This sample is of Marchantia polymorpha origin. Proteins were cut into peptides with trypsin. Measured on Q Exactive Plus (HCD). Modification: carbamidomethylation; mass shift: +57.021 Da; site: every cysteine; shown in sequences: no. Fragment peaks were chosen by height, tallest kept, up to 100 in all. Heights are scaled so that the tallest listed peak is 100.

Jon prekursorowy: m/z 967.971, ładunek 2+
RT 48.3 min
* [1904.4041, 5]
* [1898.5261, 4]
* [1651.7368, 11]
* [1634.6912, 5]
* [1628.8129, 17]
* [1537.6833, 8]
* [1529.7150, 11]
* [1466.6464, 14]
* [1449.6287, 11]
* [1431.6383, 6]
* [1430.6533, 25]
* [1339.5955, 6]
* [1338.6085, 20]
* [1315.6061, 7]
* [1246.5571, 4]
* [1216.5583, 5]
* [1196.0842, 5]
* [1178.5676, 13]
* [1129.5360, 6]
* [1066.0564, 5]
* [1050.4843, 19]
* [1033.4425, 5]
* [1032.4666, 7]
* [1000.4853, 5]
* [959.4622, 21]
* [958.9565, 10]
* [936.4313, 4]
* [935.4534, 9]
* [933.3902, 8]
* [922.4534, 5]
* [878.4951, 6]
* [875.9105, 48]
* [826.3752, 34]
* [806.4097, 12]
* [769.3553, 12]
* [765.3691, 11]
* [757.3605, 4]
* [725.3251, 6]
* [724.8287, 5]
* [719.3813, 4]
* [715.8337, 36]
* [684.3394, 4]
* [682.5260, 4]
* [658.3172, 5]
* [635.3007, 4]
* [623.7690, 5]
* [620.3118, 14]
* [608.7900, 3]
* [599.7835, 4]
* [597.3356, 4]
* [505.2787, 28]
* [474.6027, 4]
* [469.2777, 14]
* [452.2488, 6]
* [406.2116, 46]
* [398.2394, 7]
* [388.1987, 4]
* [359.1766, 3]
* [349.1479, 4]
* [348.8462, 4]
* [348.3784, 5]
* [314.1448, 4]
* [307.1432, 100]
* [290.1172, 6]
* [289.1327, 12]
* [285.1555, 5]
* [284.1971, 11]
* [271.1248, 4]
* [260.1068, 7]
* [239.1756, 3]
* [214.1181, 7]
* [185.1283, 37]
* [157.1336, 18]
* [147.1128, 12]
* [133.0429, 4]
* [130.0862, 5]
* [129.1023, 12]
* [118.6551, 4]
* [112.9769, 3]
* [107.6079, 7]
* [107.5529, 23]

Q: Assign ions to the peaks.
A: 147.1128 is y1 | 307.1432 is y2 | 406.2116 is y3 | 505.2787 is y4 | 620.3118 is y5 | 719.3813 is y6 | 806.4097 is y7 | 935.4534 is y8 | 1050.4843 is y9 | 1178.5676 is y10 | 1338.6085 is y11 | 1466.6464 is y12 | 1537.6833 is y13 | 769.3553 is y13^2 | 1651.7368 is y14 | 826.3752 is y14^2 | 875.9105 is y15^2 | 185.1283 is b2 | 284.1971 is b3 | 398.2394 is b4 | 469.2777 is b5 | 597.3356 is b6 | 757.3605 is b7 | 1000.4853 is b9 | 1129.5360 is b10 | 1216.5583 is b11 | 608.7900 is b11^2 | 1315.6061 is b12 | 658.3172 is b12^2 | 1430.6533 is b13 | 715.8337 is b13^2 | 1529.7150 is b14 | 765.3691 is b14^2 | 1628.8129 is b15 | 129.1023 is y1-18 | 130.0862 is y1-17 | 289.1327 is y2-18 | 290.1172 is y2-17 | 388.1987 is y3-18 | 1032.4666 is y9-18 | 1033.4425 is y9-17 | 1449.6287 is y12-17 | 724.8287 is y12-18^2 | 725.3251 is y12-17^2 | 1634.6912 is y14-17 | 452.2488 is b5-17 | 599.7835 is b11-18^2 | 157.1336 is a2 | 958.9565 is precursor-18^2 | 959.4622 is precursor-17^2 | 214.1181 is int(VN) | 260.1068 is int(VC) | 285.1555 is int(VNA) | 314.1448 is int(NAQ) | 359.1766 is int(VVC) | 133.0429 is imm. C(cam)

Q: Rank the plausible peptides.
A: AIVNAQCKDESVDVVCK
How sure: 99%
Close rivals: none

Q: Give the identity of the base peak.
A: You are looking at y2 at m/z 307.1432, which corresponds to the last 2 residues (CK), charge 1+.

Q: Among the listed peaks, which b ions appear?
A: b2, b3, b4, b5, b6, b7, b9, b10, b11, b12, b13, b14 and b15.

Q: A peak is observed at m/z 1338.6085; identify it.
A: Peak at m/z 1338.6085, assigned y11: the last 11 residues (CKDESVDVVCK), charge 1+.